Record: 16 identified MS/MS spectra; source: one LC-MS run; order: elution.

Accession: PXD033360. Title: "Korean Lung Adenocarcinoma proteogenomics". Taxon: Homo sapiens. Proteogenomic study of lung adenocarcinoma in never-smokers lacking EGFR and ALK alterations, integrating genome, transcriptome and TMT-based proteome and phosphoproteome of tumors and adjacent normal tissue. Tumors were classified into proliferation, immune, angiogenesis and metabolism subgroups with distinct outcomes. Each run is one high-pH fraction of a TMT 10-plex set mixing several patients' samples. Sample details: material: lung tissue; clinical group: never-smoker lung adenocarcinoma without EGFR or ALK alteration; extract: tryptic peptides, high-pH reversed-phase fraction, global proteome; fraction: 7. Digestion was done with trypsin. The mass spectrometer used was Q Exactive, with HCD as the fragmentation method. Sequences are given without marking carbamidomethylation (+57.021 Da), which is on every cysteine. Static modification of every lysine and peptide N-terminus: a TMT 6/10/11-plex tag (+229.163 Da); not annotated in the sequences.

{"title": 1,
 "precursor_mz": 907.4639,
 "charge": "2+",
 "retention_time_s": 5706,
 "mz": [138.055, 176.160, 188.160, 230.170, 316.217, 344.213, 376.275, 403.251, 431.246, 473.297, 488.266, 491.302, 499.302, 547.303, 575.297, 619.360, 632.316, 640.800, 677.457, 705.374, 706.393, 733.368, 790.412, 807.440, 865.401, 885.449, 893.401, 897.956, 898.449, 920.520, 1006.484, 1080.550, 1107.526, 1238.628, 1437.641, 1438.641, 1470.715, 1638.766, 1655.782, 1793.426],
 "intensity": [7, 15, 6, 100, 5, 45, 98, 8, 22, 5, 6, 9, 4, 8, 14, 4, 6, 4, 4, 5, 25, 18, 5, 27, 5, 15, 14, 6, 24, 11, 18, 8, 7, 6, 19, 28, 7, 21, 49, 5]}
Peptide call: NSGSGTCLTSQDK at M+1
Confidence: 99%
PTMs: only the fixed ones
Theoretical neutral mass: 1811.9089 Da
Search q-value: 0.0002
Species: Homo sapiens
Neutral mass: 1812.913 Da (M+1 peak)
Matched peaks:
230.170 cleaved tag
316.217 a1+
344.213 b1+
376.275 y1+
403.251 a2+
431.246 b2+
473.297 y2-H2O+
488.266 b3+
491.302 y2+
547.303 a4+
575.297 b4+
619.360 y3+
632.316 b5+
705.374 a6+
706.393 y4+
733.368 b6+
790.412 y5-NH3+
807.440 y5+
865.401 a7+
893.401 b7+
897.956 precursor-H2O++
898.449 precursor-NH3++
920.520 y6+
1006.484 b8+
1080.550 y7+
1107.526 b9+
1238.628 y9+
1437.641 b12+
1438.641 b12+ isotope

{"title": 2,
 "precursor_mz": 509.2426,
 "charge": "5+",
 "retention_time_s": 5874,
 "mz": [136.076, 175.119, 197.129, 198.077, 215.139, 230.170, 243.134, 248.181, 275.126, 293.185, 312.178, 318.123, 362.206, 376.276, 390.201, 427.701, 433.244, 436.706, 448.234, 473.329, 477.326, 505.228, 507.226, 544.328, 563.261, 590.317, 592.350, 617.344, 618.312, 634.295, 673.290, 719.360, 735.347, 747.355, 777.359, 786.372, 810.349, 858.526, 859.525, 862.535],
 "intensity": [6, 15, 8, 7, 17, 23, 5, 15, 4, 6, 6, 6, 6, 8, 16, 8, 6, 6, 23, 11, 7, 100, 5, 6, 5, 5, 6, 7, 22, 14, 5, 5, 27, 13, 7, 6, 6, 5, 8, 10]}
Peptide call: CDLELETNGRDHHTADLCR at M+1
Confidence: 95%
PTMs: only the fixed ones
Theoretical neutral mass: 2540.1699 Da
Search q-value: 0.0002
Species: Homo sapiens
Neutral mass: 2541.177 Da (M+1 peak)
Matched peaks:
175.119 y1+
215.139 int. LE-CO
230.170 cleaved tag
243.134 int. LE
275.126 int. HH
318.123 y2-NH3+
362.206 a1+
390.201 b1+
427.701 y7-H2O++
436.706 y7++
448.234 y3+
505.228 b2+
563.261 y4+
590.317 a3+
618.312 b3+
634.295 y5+
719.360 a4+
735.347 y6+
747.355 b4+

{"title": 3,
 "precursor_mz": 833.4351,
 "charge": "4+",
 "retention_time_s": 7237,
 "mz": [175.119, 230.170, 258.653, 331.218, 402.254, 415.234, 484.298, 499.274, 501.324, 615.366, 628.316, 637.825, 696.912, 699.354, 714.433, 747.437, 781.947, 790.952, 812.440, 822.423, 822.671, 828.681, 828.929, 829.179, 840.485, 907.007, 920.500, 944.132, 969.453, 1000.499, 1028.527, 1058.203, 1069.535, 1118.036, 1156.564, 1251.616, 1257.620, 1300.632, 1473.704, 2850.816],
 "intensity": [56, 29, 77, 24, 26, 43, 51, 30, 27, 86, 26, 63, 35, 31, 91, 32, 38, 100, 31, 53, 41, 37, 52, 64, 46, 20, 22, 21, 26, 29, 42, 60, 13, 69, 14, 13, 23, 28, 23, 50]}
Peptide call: TAVNVPRQPTVTSVCSETSQELAEGQRR at M+1
Confidence: 99%
PTMs: only the fixed ones
Theoretical neutral mass: 3328.6997 Da
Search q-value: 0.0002
Species: Homo sapiens
Neutral mass: 3329.711 Da (M+1 peak)
Matched peaks:
175.119 y1+
230.170 cleaved tag
258.653 y4++
331.218 b1+
402.254 b2+
415.234 y7++
484.298 b7++
499.274 y4-NH3+
501.324 b3+
615.366 b4+
628.316 y5-NH3+
637.825 y11++
696.912 b11++
699.354 y6-NH3+
714.433 b5+
747.437 b12++
781.947 b13-H2O++
790.952 b13++
812.440 y7-NH3+
828.681 precursor-H2O++++
828.929 precursor-NH3++++
829.179 precursor-NH3++++ isotope
840.485 b14++
920.500 b15++
969.453 y17++
1000.499 y27+++
1069.535 y9-NH3+
1118.036 y20++
1156.564 y10-NH3+
1257.620 y11-NH3+
1473.704 y13-NH3+

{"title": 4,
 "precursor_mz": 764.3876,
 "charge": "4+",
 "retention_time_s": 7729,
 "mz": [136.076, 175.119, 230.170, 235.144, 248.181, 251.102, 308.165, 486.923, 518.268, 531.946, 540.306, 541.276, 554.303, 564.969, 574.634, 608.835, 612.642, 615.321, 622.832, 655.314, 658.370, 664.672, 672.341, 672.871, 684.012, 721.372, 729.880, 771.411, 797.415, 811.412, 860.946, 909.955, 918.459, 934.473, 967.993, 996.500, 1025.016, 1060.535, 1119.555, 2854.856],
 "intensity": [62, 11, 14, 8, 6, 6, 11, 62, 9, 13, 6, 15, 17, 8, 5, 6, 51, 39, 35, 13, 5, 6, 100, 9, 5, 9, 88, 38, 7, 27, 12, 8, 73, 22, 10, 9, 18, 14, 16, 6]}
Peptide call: TYTIRNEHVDYVDVGGAYVGPTQNR at M+1
Confidence: 99%
PTMs: only the fixed ones
Theoretical neutral mass: 3052.5206 Da
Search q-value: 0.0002
Species: Homo sapiens
Neutral mass: 3053.521 Da (M+1 peak)
Matched peaks:
136.076 Y immonium
175.119 y1+
230.170 cleaved tag
308.165 y5++
486.923 b10+++
518.268 y4+
541.276 b11+++
554.303 b7++
612.642 b13+++
615.321 y5+
622.832 b8++
655.314 y6-NH3+
664.672 b15+++
672.341 y6+
721.372 b10-NH3++
729.880 b10++
771.411 y7+
811.412 b11++
860.946 b12++
909.955 b13-NH3++
918.459 b13++
934.473 y8+
967.993 b14++
996.500 b15++
1025.016 b16++
1060.535 b17++
1119.555 y11+

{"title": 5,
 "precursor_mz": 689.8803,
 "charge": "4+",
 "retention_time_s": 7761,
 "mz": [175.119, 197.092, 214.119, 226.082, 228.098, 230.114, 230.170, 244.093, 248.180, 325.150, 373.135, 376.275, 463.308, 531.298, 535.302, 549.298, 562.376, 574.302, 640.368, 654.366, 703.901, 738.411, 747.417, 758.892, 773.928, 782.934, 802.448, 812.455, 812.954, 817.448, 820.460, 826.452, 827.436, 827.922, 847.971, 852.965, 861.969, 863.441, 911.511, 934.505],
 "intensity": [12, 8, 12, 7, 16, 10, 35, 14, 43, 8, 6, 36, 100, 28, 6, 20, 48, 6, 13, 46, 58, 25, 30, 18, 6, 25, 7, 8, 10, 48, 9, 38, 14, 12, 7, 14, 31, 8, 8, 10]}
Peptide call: SVDNRPQAPLVSASAVNEEVSK at M+1
Confidence: 99%
PTMs: only the fixed ones
Theoretical neutral mass: 2754.4918 Da
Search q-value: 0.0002
Species: Homo sapiens
Neutral mass: 2755.492 Da (M+1 peak)
Matched peaks:
214.119 int. VN
226.082 int. NE-H2O
230.114 int. ASA
230.170 cleaved tag
244.093 int. NE
373.135 int. NEE
376.275 y1+
463.308 y2+
531.298 b3+
549.298 b8++
562.376 y3+
654.366 b10++
703.901 b11++
738.411 b12-H2O++
747.417 b12++
773.928 b13-H2O++
782.934 b13++
802.448 y5-H2O+
817.448 b14-H2O++
820.460 y5+
826.452 b14++
852.965 b15-H2O++
861.969 b15++
911.511 b16++
934.505 y6+

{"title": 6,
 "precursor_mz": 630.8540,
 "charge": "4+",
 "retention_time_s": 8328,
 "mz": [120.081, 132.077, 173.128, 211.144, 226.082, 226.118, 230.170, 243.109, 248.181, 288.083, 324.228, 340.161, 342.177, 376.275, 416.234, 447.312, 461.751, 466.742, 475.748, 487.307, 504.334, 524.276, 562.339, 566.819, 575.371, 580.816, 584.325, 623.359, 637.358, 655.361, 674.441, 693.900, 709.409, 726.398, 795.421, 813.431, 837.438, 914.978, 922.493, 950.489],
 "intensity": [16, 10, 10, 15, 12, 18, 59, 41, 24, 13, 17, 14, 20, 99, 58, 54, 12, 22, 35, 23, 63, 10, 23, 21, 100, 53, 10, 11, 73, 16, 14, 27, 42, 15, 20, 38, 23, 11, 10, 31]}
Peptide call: ADPAAASHPLLLN[Deamidated]GDATVAQK at M+1
Confidence: 90%
PTMs: deamidation on N13
Theoretical neutral mass: 2518.3797 Da
Species: Homo sapiens
Neutral mass: 2519.387 Da (M+1 peak)
Matched peaks:
211.144 int. PL
230.170 cleaved tag
288.083 int. N[Deamidated]GD
324.228 int. PLL
376.275 y1+
416.234 b2+
466.742 b8-H2O++
475.748 b8++
487.307 y2-NH3+
504.334 y2+
524.276 b9++
575.371 y3+
580.816 b10++
584.325 b4+
637.358 b11++
655.361 b5+
674.441 y4+
693.900 b12++
726.398 b6+
795.421 b7-H2O+
813.431 b7+
837.438 b15++
922.493 a8+
950.489 b8+

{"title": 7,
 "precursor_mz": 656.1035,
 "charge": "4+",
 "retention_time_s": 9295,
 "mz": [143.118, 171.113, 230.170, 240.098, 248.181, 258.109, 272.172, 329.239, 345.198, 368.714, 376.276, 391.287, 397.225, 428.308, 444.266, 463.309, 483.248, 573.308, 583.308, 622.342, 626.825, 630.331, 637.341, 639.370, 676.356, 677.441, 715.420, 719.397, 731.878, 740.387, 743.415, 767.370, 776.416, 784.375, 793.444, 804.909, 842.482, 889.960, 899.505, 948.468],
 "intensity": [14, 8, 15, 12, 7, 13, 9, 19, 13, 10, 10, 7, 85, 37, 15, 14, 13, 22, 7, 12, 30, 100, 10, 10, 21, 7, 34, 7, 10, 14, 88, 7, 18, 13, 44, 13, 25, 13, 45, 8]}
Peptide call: DVEGIVGLEQVSSLGDGPPGGRPR at M+1
Confidence: 99%
PTMs: only the fixed ones
Theoretical neutral mass: 2619.3819 Da
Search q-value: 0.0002
Species: Homo sapiens
Neutral mass: 2620.385 Da (M+1 peak)
Matched peaks:
143.118 int. GI-CO
171.113 int. GI
230.170 cleaved tag
240.098 int. EQ-H2O
258.109 int. EQ
272.172 y2+
345.198 b1+
368.714 y7++
397.225 y8++
444.266 b2+
483.248 y10++
573.308 b3+
583.308 y12++
622.342 y6-NH3+
626.825 y13++
630.331 b4+
639.370 y6+
676.356 y14++
715.420 a5+
719.397 y7-NH3+
731.878 y15-NH3++
740.387 y15++
743.415 b5+
776.416 y8-NH3+
793.444 y8+
804.909 y16++
842.482 b6+
889.960 y18++
899.505 b7+
948.468 y10-NH3+

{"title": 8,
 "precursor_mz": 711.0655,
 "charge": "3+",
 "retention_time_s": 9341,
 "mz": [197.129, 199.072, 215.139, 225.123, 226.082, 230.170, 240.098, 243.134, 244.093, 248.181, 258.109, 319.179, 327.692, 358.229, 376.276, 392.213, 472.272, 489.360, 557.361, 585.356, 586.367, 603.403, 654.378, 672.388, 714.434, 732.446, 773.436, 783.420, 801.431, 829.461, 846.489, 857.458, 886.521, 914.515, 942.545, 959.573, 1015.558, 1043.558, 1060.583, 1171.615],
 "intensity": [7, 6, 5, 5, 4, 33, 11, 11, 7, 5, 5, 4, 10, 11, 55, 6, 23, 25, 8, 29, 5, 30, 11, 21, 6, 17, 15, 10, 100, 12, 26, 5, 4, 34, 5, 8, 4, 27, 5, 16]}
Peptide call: QNLSELEQLNENLK at M+1
Confidence: 99%
PTMs: only the fixed ones
Theoretical neutral mass: 2129.1734 Da
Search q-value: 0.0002
Species: Homo sapiens
Neutral mass: 2130.175 Da (M+1 peak)
Matched peaks:
215.139 int. EL-CO
225.123 int. EL-H2O
226.082 int. NE-H2O
230.170 cleaved tag
240.098 int. EQ-H2O
243.134 int. EL
244.093 int. NE
258.109 int. EQ
358.229 b1+
376.276 y1+
472.272 b2+
489.360 y2+
557.361 a3+
585.356 b3+
603.403 y3+
654.378 b4-H2O+
672.388 b4+
714.434 y4-H2O+
732.446 y4+
773.436 a5+
783.420 b5-H2O+
801.431 b5+
829.461 y5-NH3+
846.489 y5+
886.521 a6+
914.515 b6+
942.545 y6-NH3+
959.573 y6+
1015.558 a7+
1043.558 b7+
1171.615 b8+

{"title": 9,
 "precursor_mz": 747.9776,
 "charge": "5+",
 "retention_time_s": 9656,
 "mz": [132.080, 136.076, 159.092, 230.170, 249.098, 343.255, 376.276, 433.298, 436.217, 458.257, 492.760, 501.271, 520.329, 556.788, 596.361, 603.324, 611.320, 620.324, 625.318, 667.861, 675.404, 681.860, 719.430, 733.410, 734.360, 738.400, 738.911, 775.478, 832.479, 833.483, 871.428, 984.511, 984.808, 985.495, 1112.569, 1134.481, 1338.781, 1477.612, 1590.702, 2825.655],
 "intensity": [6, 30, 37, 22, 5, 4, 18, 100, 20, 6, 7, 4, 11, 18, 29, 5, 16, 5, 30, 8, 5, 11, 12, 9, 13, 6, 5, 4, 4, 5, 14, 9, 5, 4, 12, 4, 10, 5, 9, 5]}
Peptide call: NNFEHIQHIIIDDAQNFRTEDGDWYGK at M+2
Confidence: 85%
PTMs: only the fixed ones
Theoretical neutral mass: 3732.8327 Da
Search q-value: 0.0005
Species: Homo sapiens
Neutral mass: 3734.852 Da (M+2 peak)
Matched peaks:
136.076 Y immonium
159.092 W immonium
230.170 cleaved tag
376.276 y1+
433.298 y2+
436.217 b5++
458.257 b2+
492.760 b6++
556.788 b7++
596.361 y3+
625.318 b8++
681.860 b9++
738.400 b10++
871.428 b5+
984.511 b6+
984.808 b23+++
1112.569 b7+

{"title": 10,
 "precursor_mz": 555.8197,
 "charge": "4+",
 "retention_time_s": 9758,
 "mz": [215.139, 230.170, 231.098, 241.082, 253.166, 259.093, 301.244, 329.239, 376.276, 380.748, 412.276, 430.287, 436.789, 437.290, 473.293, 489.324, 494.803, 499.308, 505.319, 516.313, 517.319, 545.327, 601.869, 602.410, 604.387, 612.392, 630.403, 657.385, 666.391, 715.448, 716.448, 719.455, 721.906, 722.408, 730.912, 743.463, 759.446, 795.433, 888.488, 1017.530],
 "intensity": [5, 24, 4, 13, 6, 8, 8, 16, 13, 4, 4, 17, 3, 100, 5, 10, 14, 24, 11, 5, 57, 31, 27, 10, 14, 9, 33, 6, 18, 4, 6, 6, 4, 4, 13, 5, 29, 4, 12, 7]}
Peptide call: VTSLEEELTDLRVEK at M+1
Confidence: 99%
PTMs: only the fixed ones
Theoretical neutral mass: 2218.2462 Da
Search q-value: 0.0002
Species: Homo sapiens
Neutral mass: 2219.250 Da (M+1 peak)
Matched peaks:
215.139 int. LT
230.170 cleaved tag
231.098 int. EE-CO
241.082 int. EE-H2O
253.166 y2++
259.093 int. EE
301.244 a1+
329.239 b1+
376.276 y1+
380.748 y4++
412.276 b2-H2O+
430.287 b2+
437.290 y5++
489.324 a3+
494.803 y6++
499.308 b3-H2O+
505.319 y2+
517.319 b3+
545.327 y7++
601.869 y8++
602.410 a4+
604.387 y3+
612.392 b4-H2O+
630.403 b4+
657.385 y9-H2O++
666.391 y9++
721.906 y10-H2O++
722.408 y10-H2O++ isotope
730.912 y10++
743.463 y4-NH3+
759.446 b5+
795.433 y11++
888.488 b6+
1017.530 b7+

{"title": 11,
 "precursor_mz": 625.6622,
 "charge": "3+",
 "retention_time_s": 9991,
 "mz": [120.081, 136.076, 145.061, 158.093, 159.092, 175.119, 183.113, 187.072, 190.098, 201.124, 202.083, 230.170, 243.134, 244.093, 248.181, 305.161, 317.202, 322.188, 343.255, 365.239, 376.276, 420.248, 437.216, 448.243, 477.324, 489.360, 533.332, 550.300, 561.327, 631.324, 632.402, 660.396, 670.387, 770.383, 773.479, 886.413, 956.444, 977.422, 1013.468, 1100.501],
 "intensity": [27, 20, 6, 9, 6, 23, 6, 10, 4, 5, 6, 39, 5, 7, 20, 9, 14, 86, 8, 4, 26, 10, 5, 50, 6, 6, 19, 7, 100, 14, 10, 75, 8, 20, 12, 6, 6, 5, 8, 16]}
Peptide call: SMLVISGGEGYIDFR at M+2
Confidence: 99%
PTMs: only the fixed ones
Theoretical neutral mass: 1871.9654 Da
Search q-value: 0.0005
Species: Homo sapiens
Neutral mass: 1873.965 Da (M+2 peak)
Matched peaks:
120.081 F immonium
136.076 Y immonium
145.061 int. SG
158.093 y1-NH3+
175.119 y1+
183.113 int. IS-H2O
187.072 int. GE
201.124 int. IS
202.083 int. SGG
230.170 cleaved tag
244.093 int. GGE
305.161 y2-NH3+
317.202 b1+
322.188 y2+
420.248 a2+
437.216 y3+
448.243 b2+
533.332 a3+
550.300 y4+
561.327 b3+
632.402 a4+
660.396 b4+
770.383 y6+
773.479 b5+
956.444 y8+
1013.468 y9+
1100.501 y10+

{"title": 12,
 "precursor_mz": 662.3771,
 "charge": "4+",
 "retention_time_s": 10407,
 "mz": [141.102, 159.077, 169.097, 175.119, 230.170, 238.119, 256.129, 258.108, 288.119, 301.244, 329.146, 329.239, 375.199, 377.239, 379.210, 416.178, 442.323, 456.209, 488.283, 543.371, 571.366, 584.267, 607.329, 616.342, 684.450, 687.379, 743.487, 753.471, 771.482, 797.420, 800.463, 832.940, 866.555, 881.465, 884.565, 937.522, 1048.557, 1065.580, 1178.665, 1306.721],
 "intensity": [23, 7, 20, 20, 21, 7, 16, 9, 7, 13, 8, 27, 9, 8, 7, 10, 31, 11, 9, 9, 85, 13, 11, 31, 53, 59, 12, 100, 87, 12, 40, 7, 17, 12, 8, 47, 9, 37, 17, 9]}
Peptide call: VLELSIPASAEQIQHLAGAIAER at M+1
Confidence: 99%
PTMs: only the fixed ones
Theoretical neutral mass: 2644.4751 Da
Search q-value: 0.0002
Species: Homo sapiens
Neutral mass: 2645.479 Da (M+1 peak)
Matched peaks:
141.102 int. PA-CO
159.077 int. AS
169.097 int. PA
175.119 y1+
230.170 cleaved tag
238.119 int. PAS-H2O
256.129 int. PAS
258.108 int. EQ
288.119 int. SAE
301.244 a1+
329.146 int. AEQ
329.239 b1+
375.199 y3+
379.210 int. IQH
416.178 int. SAEQ
442.323 b2+
456.209 int. PASAE
488.283 y4+
543.371 a3+
571.366 b3+
584.267 int. PASAEQ
616.342 y6+
684.450 b4+
687.379 y7+
743.487 a5+
753.471 b5-H2O+
771.482 b5+
797.420 y15++
800.463 y8+
832.940 y16++
866.555 b6-H2O+
881.465 y17++
884.565 b6+
937.522 y9+
1048.557 y10-NH3+
1065.580 y10+
1178.665 y11+
1306.721 y12+

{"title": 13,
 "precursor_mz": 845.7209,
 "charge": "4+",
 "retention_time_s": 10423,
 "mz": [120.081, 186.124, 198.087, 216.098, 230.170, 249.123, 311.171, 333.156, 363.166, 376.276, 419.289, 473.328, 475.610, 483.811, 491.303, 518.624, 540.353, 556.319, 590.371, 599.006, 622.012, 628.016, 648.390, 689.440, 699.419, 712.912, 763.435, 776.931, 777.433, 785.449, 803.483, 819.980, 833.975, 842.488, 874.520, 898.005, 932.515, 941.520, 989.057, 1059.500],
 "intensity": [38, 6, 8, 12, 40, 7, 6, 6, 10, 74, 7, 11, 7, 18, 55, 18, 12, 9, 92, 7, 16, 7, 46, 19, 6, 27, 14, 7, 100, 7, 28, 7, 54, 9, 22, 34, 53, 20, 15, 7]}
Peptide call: LKHELTDEELQSLFTNFANVVDK at M+2
Confidence: 98%
PTMs: only the fixed ones
Theoretical neutral mass: 3376.8487 Da
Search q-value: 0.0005
Species: Homo sapiens
Neutral mass: 3378.854 Da (M+2 peak)
Matched peaks:
120.081 F immonium
198.087 int. QS-H2O
216.098 int. QS
230.170 cleaved tag
249.123 int. FT
333.156 int. NFA
363.166 int. FTN
376.276 y1+
419.289 b3++
475.610 b8+++
483.811 b4++
491.303 y2+
518.624 b9+++
540.353 b5++
556.319 b10+++
590.371 y3+
599.006 b11+++
628.016 b12+++
648.390 b7++
689.440 y4+
712.912 b8++
777.433 b9++
803.483 y5+
833.975 b10++
874.520 y6+
898.005 b11++
932.515 b12-H2O++
941.520 b12++
989.057 b13-H2O++

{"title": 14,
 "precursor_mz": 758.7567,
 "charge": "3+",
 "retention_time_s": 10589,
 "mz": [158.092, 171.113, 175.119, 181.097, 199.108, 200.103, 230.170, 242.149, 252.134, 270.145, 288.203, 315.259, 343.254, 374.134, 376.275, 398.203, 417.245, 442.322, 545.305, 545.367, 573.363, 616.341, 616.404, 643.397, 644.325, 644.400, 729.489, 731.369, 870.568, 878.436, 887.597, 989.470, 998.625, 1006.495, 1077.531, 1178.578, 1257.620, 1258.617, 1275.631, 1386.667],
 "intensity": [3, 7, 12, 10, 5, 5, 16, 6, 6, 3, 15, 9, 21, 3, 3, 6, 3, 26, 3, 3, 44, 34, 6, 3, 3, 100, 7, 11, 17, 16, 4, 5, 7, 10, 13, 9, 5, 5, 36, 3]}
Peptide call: IVMALLQPTAQFDAQELR at M+1
Confidence: 99%
PTMs: only the fixed ones
Theoretical neutral mass: 2272.2452 Da
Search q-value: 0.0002
Species: Homo sapiens
Neutral mass: 2273.248 Da (M+1 peak)
Matched peaks:
158.092 y1-NH3+
171.113 int. PT-CO
175.119 y1+
181.097 int. PT-H2O
199.108 int. PT
200.103 int. AQ
230.170 cleaved tag
242.149 int. LQ
252.134 int. PTA-H2O
270.145 int. PTA
288.203 y2+
315.259 a1+
343.254 b1+
398.203 int. QPTA
417.245 y3+
442.322 b2+
545.305 y4+
545.367 a3+
573.363 b3+
616.341 y5+
616.404 a4+
644.400 b4+
731.369 y6+
870.568 b6+
878.436 y7+
989.470 y8-NH3+
998.625 b7+
1006.495 y8+
1077.531 y9+
1178.578 y10+
1257.620 y11-H2O+
1258.617 y11-NH3+
1275.631 y11+
1386.667 y12-NH3+

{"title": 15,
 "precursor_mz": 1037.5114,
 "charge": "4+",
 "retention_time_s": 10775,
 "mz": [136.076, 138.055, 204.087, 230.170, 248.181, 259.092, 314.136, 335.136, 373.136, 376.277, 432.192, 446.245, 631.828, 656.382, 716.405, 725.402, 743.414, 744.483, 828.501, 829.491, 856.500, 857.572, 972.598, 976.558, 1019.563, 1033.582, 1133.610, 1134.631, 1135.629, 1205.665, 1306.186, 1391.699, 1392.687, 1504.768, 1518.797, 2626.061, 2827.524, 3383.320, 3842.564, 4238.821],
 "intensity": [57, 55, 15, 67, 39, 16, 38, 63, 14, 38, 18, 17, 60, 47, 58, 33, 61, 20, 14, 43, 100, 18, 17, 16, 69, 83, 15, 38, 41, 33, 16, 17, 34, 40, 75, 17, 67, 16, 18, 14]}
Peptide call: ESPLSLYNEELVSMNVQGDYEPTDATGFININSLR at M+2
Confidence: 85%
Also possible: ESPLSLYNEELVSMN[Deamidated]VQGDYEPTDATGFININSLR at M+1 (prob. 5%)
A deamidated peptide is hard to tell from a heavier isotope of the unmodified one.
PTMs: only the fixed ones
Theoretical neutral mass: 4144.0150 Da
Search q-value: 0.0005
Species: Homo sapiens
Neutral mass: 4146.016 Da (M+2 peak)
Matched peaks, taking the likeliest candidate:
136.076 Y immonium
230.170 cleaved tag
259.092 int. EE
314.136 int. PTD
373.136 int. NEE
432.192 int. VSMN
446.245 b2+
656.382 b4+
716.405 y6+
725.402 b5-H2O+
743.414 b5+
828.501 a6+
829.491 y7+
856.500 b6+
976.558 y8+
1019.563 b7+
1033.582 y9+
1133.610 b8+
1134.631 y10+
1135.629 y10+ isotope
1205.665 y11+
1391.699 b10+
1504.768 b11+
1518.797 y14+

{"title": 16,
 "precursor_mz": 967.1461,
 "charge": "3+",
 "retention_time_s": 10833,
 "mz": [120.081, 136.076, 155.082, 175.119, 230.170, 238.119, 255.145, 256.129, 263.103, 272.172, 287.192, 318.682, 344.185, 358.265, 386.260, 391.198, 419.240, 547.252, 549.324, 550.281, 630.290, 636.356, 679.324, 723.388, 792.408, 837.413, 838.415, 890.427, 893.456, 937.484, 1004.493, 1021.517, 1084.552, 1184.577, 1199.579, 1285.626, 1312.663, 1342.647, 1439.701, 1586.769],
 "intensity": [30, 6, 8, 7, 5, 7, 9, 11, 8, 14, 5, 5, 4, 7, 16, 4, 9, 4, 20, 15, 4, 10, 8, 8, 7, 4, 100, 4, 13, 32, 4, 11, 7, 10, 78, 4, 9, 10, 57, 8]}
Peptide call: GVYSSDVFDIFPGTYQTLEMFPR at M+1
Confidence: 99%
PTMs: only the fixed ones
Theoretical neutral mass: 2897.4149 Da
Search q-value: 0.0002
Species: Homo sapiens
Neutral mass: 2898.416 Da (M+1 peak)
Matched peaks:
120.081 F immonium
136.076 Y immonium
155.082 int. PG
175.119 y1+
230.170 cleaved tag
238.119 int. PGT-H2O
255.145 y2-NH3+
256.129 int. PGT
263.103 int. FD
272.172 y2+
287.192 b1+
344.185 int. TLE
358.265 a2+
386.260 b2+
419.240 y3+
547.252 int. PGTYQ
549.324 b3+
550.281 y4+
636.356 b4+
679.324 y5+
723.388 b5+
792.408 y6+
838.415 b6+
893.456 y7+
937.484 b7+
1004.493 y8-NH3+
1021.517 y8+
1084.552 b8+
1184.577 y9+
1199.579 b9+
1285.626 y10+
1312.663 b10+
1342.647 y11+
1439.701 y12+
1586.769 y13+